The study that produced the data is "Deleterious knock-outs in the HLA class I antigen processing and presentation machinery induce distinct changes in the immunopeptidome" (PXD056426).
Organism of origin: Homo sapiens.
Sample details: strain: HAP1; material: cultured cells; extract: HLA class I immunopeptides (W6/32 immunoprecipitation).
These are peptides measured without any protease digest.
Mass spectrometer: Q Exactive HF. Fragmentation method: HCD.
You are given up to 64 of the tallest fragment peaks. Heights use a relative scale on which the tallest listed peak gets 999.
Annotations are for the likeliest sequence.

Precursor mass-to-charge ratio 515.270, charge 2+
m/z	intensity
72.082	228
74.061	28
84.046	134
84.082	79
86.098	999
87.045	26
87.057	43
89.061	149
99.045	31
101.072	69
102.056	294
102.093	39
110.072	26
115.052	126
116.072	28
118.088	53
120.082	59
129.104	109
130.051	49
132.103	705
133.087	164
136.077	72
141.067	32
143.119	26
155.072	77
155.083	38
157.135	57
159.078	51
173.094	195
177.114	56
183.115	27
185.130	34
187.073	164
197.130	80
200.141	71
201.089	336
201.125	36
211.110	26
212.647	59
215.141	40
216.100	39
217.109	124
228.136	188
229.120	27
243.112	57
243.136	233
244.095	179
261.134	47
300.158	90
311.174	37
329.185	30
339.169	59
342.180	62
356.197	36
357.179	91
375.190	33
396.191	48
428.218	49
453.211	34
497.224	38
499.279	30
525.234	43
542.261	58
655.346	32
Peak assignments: {"y1 +L": 132.103, "y4 +GGE": 375.190, "b2 +AE": 201.089, "b3 +V": 300.158, "b4 +Q": 428.218, "b5 +N": 542.261, "b6 +L": 655.346, "y2-H2O": 243.136, "y4-H2O": 357.179, "b5-NH3": 525.234, "a2": 173.094, "int GG": 115.052, "int GE-CO": 159.078, "int GE": 187.073, "int VQ-CO": 200.141, "int EV-CO": 201.125, "int EV-H2O": 211.110, "int VQ": 228.136, "int EV": 229.120, "int QN": 243.112, "int GGE": 244.095, "int VQN": 342.180, "int QNL": 356.197, "immonium V": 72.082, "immonium E-H2O": 84.046, "immonium L/I": 86.098, "immonium N": 87.057, "immonium Q": 101.072, "immonium E": 102.056}
Putative peptide: AEVQNLGGEL
Assignment confidence: 0.99
Also possible: nothing close
Modifications: none; Elemental formula: C43H72N12O17; Theoretical neutral mass: 1028.5138 Da; Bond coverage: 6 of 9; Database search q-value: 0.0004; Stretches of unproven order: A1-E2, G7-E9